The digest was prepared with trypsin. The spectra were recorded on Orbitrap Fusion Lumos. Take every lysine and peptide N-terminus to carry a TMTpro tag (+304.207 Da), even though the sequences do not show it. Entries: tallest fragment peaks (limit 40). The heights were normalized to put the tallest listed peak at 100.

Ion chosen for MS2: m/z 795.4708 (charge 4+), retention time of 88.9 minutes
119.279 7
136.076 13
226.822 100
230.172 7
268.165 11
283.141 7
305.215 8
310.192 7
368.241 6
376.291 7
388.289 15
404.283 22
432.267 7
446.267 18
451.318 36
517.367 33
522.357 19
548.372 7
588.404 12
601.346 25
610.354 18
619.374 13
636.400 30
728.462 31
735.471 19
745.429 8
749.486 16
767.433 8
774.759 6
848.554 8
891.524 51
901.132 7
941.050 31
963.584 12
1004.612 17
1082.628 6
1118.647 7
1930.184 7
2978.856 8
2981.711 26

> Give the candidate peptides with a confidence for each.
VLAFLDAEDAKVPANPGILNAK [0.99]

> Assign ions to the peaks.
268.165 is int. VPA, 283.141 is int. PAN, 305.215 is intact tag, 310.192 is y3-NH3++, 376.291 is a1, 404.283 is b1, 451.318 is y1, 517.367 is b2, 522.357 is y2, 588.404 is b3, 619.374 is y3-NH3, 636.400 is y3, 735.471 is b4, 749.486 is y4, 848.554 is b5, 891.524 is b11++, 941.050 is b12++, 963.584 is b6

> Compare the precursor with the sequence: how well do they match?
The m/z should be 795.4719 in theory, so the error is -1.3 ppm.

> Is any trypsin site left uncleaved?
1, on the C-terminal side of K11.

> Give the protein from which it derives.
Small ribosomal subunit protein bS1 (rpsA, Q6MP05), residues 11 to 32.